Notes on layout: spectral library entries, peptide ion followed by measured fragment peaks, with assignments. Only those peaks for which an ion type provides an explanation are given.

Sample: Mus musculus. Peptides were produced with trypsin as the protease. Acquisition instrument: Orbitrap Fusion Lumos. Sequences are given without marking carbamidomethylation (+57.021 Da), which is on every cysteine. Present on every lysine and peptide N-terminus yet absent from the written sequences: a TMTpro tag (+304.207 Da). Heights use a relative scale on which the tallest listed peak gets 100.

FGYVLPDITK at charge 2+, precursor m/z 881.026
120.081 65 F immonium
136.075 57 Y immonium
305.214 76 intact tag
424.287 12 a1
451.320 100 y1
452.283 14 b1
509.305 21 b2
552.368 12 y2
644.375 9 a3
672.368 49 b3
877.532 19 y5
Certainty: firm

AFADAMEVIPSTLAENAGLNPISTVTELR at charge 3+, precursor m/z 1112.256
120.081 3 F immonium
158.092 3 y1-NH3
167.081 4 int(PS-H2O)
175.119 16 y1
183.149 5 int(IP-CO)
185.092 3 int(PS)
186.087 3 int(NA)
201.123 2 int(IS)
211.144 3 int(IP)
261.090 7 int(ME)
268.129 15 int(PST-H2O)
271.176 4 y2-NH3
286.140 6 int(PST)
288.203 31 y2
298.176 2 int(IPS)
305.214 5 intact tag
315.130 4 int(AEN)
325.187 3 int(LNP)
348.257 3 a1
376.251 15 b1
399.223 6 int(IPST)
417.246 4 y3
470.261 4 int(PSTLA)
518.293 9 y4
523.320 12 b2
594.357 11 b3
599.302 4 int(PSTLAE)
617.362 4 y5
709.384 56 b4
718.409 5 y6
780.421 91 b5
805.442 13 y7
883.466 4 a6
911.461 39 b6
997.567 2 y9-H2O
1012.509 8 a7
1015.578 42 y9
1040.504 100 b7
1129.620 28 y10
1139.572 64 b8
1224.662 2 a9
1242.704 7 y11
1252.656 31 b9
1299.725 32 y12
1370.762 11 y13
1467.779 3 y14-NH3
1484.805 13 y14
1613.847 9 y15
1684.884 9 y16
1797.964 3 y17
Certainty: firm

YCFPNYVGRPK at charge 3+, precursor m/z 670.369
120.081 8 F immonium
136.076 14 Y immonium
305.214 44 intact tag
375.166 6 int(PNY)
451.319 49 y1
468.277 8 b1
548.372 100 y2
628.308 8 b2
775.376 9 b3
1234.721 23 y8
1381.790 4 y9
1541.817 4 y10
Certainty: firm

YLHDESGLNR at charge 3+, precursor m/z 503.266
110.071 100 H immonium
136.076 15 Y immonium
158.092 11 y1-NH3
175.119 37 y1
272.135 10 y2-NH3
305.214 69 intact tag
440.283 34 a1
459.271 11 y4
468.277 83 b1
546.299 24 y5
553.366 10 a2
581.361 51 b2
657.330 9 y6-H2O
675.342 32 y6
790.367 43 y7
927.426 20 y8
Certainty: firm

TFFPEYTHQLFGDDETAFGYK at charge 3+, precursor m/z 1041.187
110.071 56 H immonium
120.081 22 F immonium
136.076 28 Y immonium
199.108 9 int(PE-CO)
227.102 22 int(PE)
239.114 11 int(TH)
266.124 17 int(HQ)
305.214 24 intact tag
367.173 9 int(THQ)
406.262 23 b1
451.320 41 y1
553.331 60 b2
614.383 14 y2
655.328 8 b8-H2O²⁺
671.405 24 y3
672.405 36 a3
700.399 100 b3
756.331 7 int(PEYTHQ)
818.472 16 y4
889.504 12 y5
926.494 49 b5
1089.559 20 b6
1172.589 21 b7-H2O
1190.603 30 b7
1327.660 7 b8
1455.723 23 b9
Certainty: firm

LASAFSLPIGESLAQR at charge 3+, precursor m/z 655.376
120.081 31 F immonium
175.119 11 y1
183.149 22 int(LP-CO)
211.144 7 int(LP)
268.165 3 int(PIG)
305.214 9 intact tag
374.215 3 y3
390.304 5 a1
397.208 3 int(PIGE)
418.299 23 b1
489.335 14 b2
558.357 12 b3-H2O
574.331 14 y5
576.367 24 b3
619.410 4 a4
629.394 9 b4-H2O
647.405 44 b4
703.373 5 y6
760.394 47 y7
766.478 3 a5
794.472 16 b5
853.509 3 a6
863.494 36 b6-H2O
873.478 19 y8
881.504 22 b6
952.520 5 y9-H2O
953.506 4 y9-NH3
970.530 100 y9
976.577 6 b7-H2O
994.588 4 b7
1170.648 3 y11
Certainty: firm